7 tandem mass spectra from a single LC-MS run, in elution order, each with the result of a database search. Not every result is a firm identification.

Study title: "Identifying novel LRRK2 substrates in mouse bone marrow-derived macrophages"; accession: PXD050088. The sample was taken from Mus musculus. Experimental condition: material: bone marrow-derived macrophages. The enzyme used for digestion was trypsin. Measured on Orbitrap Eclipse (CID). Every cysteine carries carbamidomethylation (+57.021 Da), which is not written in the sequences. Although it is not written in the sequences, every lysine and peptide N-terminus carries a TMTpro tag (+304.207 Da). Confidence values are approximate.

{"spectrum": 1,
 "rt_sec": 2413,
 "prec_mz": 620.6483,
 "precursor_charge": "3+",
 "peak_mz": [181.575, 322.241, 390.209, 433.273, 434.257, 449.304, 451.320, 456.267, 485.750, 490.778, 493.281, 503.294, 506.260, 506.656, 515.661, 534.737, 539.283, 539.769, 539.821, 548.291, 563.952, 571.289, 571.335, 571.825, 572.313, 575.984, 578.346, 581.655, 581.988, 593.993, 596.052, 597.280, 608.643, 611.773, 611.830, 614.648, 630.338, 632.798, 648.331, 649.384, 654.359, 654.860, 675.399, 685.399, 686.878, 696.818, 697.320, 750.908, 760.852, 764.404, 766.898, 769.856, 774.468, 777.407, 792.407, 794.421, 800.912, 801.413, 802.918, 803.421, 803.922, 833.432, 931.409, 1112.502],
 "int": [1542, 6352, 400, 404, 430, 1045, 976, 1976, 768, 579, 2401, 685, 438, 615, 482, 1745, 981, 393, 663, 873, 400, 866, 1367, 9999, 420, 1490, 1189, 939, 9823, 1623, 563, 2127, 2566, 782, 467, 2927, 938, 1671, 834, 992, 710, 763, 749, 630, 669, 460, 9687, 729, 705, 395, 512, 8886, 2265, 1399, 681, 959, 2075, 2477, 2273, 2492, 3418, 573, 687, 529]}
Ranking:
1) QQSESGRLS[+79.9663]LGASR | 0.85
Mass error: +0.4 ppm
Protein: Mitogen-activated protein kinase kinase kinase 7 (Map3k7, Q62073)
Position in protein: 359-372
Peak annotations: y4 = 390.209 | b1 = 433.273 | y10-H3PO4^2 = 493.281 | y5 = 503.294 | b7^2 = 539.283 | y6-H3PO4 = 572.313 | p-H2O^3 = 614.648 | b9-H3PO4^2 = 630.338 | y7-H3PO4 = 685.399 | b10-H3PO4^2 = 686.878 | b12-H3PO4^2 = 750.908 | b4 = 777.407 | b13-H3PO4^2 = 794.421

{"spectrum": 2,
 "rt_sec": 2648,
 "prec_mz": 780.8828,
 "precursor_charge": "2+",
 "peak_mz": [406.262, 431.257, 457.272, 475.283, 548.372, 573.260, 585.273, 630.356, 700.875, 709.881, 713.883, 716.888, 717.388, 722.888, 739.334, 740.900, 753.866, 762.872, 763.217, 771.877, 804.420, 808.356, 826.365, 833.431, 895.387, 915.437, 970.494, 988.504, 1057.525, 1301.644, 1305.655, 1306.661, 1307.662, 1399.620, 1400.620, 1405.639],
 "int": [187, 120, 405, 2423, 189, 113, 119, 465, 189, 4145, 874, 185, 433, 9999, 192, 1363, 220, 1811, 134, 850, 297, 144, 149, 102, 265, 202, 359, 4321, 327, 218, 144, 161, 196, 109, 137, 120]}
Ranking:
1) TS[+79.9663]PSSSPASLSR | 0.90
Mass error: -0.4 ppm
Protein: Choline-phosphate cytidylyltransferase A (Pcyt1a, P49586)
Position in protein: 342-353
Peak annotations: b1 = 406.262 | b2-H3PO4 = 475.283 | b2 = 573.260 | y6 = 630.356 | y7 = 717.388 | b4-H2O = 739.334 | p-H2O^2 = 771.877 | y8 = 804.420 | b5-H2O = 826.365 | b6-H3PO4 = 833.431 | y10-H2O = 970.494 | y10 = 988.504 | y11-H3PO4 = 1057.525

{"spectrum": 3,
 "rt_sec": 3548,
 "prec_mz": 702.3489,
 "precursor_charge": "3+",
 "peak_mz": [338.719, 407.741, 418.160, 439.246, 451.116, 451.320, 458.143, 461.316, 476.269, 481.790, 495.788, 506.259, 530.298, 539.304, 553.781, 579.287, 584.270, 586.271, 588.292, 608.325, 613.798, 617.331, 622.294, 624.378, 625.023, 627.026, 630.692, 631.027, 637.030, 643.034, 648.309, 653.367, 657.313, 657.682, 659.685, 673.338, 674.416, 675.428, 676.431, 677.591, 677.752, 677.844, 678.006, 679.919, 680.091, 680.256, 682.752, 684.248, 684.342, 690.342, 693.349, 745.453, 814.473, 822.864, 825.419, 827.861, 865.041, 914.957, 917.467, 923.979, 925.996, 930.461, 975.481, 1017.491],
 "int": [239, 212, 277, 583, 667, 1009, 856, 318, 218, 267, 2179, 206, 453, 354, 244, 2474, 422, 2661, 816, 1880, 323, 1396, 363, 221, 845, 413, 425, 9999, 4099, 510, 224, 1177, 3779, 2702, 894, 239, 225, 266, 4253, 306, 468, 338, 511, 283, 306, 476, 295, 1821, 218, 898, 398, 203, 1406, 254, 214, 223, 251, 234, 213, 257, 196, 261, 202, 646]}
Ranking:
1) RYPSS[+79.9663]ISSS[+79.9663]PQK | 0.60
2) RYPS[+79.9663]SISSS[+79.9663]PQK | 0.35
Peak annotations (first sequence): y3^2 = 338.719 | b5-H3PO4^2 = 439.246 | y1 = 451.320 | b1 = 461.316 | b6-H3PO4^2 = 495.788 | b7-H3PO4^2 = 539.304 | b7-H2O^2 = 579.287 | b7^2 = 588.292 | b2 = 624.378 | y3 = 676.431 | y4-H3PO4 = 745.453 | y11^2 = 822.864 | y4-H2O = 825.419 | b11^2 = 827.861 | y5 = 930.461 | y6 = 1017.491

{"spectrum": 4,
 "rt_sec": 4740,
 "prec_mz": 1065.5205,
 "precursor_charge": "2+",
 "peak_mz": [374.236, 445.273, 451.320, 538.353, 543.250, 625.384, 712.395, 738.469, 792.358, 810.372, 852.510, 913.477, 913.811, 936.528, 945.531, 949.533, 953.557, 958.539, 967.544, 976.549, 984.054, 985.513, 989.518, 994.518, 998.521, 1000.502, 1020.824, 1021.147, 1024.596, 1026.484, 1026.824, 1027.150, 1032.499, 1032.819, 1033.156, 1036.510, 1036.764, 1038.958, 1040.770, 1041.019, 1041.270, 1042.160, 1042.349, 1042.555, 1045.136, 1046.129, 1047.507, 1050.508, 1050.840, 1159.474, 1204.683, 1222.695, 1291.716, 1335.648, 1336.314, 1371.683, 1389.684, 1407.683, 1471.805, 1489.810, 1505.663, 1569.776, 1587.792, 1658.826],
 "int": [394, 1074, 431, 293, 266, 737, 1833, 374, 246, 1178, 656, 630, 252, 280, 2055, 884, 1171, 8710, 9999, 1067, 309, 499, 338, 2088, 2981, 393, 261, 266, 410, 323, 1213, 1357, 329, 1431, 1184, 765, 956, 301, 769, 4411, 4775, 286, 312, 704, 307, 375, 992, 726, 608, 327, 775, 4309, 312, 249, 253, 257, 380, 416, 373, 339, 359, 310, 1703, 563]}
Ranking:
1) S[+79.9663]APTS[+79.9663]PTATNISSK | 0.99
Mass error: -1.8 ppm
Protein: Inactive tyrosine-protein kinase PEAK1 (Peak1, Q69Z38)
Position in protein: 565-578
Peak annotations: b2-H3PO4 = 445.273 | y1 = 451.320 | y2 = 538.353 | b2 = 543.250 | y3 = 625.384 | y4 = 738.469 | b5-H3PO4 = 810.372 | y5 = 852.510 | y6-NH3 = 936.528 | y6 = 953.557 | y7 = 1024.596 | b8-H2O = 1159.474 | y9-H2O = 1204.683 | y9 = 1222.695 | y10-H3PO4 = 1291.716 | y10-H2O = 1371.683 | y10 = 1389.684 | b11-H3PO4 = 1407.683 | y12-H3PO4 = 1489.810 | b11 = 1505.663 | y12-H2O = 1569.776 | y12 = 1587.792 | y13 = 1658.826

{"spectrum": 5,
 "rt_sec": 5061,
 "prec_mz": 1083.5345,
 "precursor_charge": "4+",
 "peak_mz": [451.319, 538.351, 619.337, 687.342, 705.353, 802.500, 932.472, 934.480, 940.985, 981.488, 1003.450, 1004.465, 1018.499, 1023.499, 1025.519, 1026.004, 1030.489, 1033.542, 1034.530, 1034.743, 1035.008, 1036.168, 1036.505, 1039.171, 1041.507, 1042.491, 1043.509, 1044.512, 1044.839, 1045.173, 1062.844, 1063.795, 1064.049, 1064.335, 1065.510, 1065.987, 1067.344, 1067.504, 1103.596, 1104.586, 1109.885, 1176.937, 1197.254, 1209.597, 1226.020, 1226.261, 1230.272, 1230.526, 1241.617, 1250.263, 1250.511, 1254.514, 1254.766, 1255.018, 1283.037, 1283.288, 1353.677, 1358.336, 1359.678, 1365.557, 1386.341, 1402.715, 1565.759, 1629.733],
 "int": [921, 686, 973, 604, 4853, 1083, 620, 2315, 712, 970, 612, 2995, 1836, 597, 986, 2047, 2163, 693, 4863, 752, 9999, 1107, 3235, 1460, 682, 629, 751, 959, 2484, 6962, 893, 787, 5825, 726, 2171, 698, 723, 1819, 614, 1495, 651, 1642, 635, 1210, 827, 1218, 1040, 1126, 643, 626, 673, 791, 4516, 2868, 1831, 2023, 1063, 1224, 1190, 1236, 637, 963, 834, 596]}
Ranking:
1) NAEISDVAPVEETRELS[+79.9663]PEQSTAGKPSDGSSALDR | 0.80
2) NAEISDVAPVEET[+79.9663]RELSPEQSTAGKPSDGSSALDR | 0.05
Protein: Guanine nucleotide-binding protein-like 3 (Gnl3, Q8CI11)
Position in protein: 489-523
Peak annotations (first sequence): b3 = 619.337 | y7-H2O = 687.342 | y7 = 705.353 | y16-NH3^2 = 932.472 | b6 = 934.480 | y16^2 = 940.985 | y10 = 1004.465 | b7 = 1033.542 | b17-H3PO4^2 = 1064.049 | b8 = 1104.586 | b25^3 = 1109.885 | b28^3 = 1209.597 | b34^3 = 1386.341 | y24-H3PO4^2 = 1402.715 | y26^2 = 1565.759

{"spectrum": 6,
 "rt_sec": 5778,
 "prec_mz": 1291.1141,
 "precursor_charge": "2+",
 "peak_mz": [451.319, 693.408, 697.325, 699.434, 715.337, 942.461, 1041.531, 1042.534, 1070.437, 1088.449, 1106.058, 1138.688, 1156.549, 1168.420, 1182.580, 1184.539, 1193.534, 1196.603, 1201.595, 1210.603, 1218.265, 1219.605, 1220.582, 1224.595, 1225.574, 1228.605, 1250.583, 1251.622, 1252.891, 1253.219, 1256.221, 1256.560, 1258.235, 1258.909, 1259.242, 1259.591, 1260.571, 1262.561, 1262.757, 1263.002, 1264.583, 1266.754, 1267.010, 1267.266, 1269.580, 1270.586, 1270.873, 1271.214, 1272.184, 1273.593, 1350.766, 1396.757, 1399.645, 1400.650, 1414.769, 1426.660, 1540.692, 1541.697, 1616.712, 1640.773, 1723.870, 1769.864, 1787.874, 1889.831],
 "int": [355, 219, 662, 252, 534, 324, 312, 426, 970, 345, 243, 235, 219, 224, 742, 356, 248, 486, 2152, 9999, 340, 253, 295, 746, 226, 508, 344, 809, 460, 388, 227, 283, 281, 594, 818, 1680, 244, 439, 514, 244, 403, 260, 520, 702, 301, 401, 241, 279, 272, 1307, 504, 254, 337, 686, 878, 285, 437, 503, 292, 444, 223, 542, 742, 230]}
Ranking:
1) SSLTGSETDNEDVY[+79.9663]TFK | 0.90
Mass error: +0.3 ppm
Protein: GRB2-associated-binding protein 2 (Gab2, Q9Z1S8)
Position in protein: 277-293
Peak annotations: y1 = 451.319 | b4 = 693.408 | y3 = 699.434 | y4 = 942.461 | y5 = 1041.531 | y6 = 1156.549 | b9 = 1182.580 | y8 = 1399.645 | b12 = 1540.692 | b12 isotope = 1541.697

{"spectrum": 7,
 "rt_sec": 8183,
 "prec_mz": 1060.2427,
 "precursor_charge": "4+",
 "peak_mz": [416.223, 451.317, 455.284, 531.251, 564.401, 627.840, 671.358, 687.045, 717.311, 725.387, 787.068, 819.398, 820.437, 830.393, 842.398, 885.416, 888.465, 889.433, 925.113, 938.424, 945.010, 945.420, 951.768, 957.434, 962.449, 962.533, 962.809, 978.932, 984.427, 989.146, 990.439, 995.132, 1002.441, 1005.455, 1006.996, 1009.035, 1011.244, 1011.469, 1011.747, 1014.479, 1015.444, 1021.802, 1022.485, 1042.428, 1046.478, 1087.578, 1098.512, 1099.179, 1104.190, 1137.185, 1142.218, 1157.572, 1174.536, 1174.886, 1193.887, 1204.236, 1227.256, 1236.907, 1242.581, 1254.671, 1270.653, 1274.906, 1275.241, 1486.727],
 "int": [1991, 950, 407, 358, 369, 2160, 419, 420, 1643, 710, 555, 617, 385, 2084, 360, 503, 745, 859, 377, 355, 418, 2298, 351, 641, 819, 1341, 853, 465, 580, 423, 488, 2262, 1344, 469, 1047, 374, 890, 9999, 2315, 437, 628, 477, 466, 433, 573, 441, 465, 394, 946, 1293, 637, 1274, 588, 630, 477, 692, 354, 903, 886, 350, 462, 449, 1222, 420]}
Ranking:
1) GKDETDSPTVHLGLDS[+79.9663]DS[+79.9663]ESELVIDLGEDPSGR | 0.80
2) GKDETDSPTVHLGLDSDS[+79.9663]ES[+79.9663]ELVIDLGEDPSGR | 0.10
3) GKDETDSPTVHLGLDS[+79.9663]DSES[+79.9663]ELVIDLGEDPSGR | 0.10
Protein: Protein kinase C binding protein 1 (Zmynd8, Q80Y82)
Position in protein: 718-750
Peak annotations (first sequence): y4 = 416.223 | b3^2 = 455.284 | y5 = 531.251 | b6^2 = 627.840 | b7^2 = 671.358 | b14^3 = 687.045 | y7 = 717.311 | b15^3 = 725.387 | b17^3 = 819.398 | y8 = 830.393 | b11^2 = 888.465 | b12^2 = 945.010 | y9 = 945.420 | b15^2 = 1087.578 | b24^3 = 1098.512 | y11 = 1157.572 | b26^3 = 1174.536 | b6 = 1254.671 | y12 = 1270.653 | b29^3 = 1274.906 | b29^3 isotope = 1275.241 | y14 = 1486.727